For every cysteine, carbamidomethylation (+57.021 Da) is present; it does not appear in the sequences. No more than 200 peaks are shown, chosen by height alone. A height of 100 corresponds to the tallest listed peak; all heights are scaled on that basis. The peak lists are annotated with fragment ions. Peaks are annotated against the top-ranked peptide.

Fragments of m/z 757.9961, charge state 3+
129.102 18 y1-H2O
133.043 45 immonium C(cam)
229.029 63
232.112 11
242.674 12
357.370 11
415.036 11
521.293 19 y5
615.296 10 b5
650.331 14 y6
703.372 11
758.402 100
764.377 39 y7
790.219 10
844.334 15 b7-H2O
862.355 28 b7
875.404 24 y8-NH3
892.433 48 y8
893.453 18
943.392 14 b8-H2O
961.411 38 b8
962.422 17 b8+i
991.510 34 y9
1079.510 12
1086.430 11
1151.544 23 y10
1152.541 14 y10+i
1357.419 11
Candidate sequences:
1) KGQWDCSVCCVQNESSSLK [very high]
Modified residues: only the fixed ones
Theoretical neutral mass: 2270.9718 Da
Precursor mass error: -2.4 ppm
Intensity explained: 59%
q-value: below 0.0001
Protein: E3 SUMO-protein ligase RanBP2 (RANBP2, P49792)
Organism: Homo sapiens
Precursor neutral mass: 2270.966 Da

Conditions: Taxonomy: Homo sapiens. Conditions of this sample: material: frontal cortex; clinical group: Alzheimer's disease. Digestion protease: trypsin. The fragmentation method was HCD, and the measurements were made on Orbitrap Eclipse.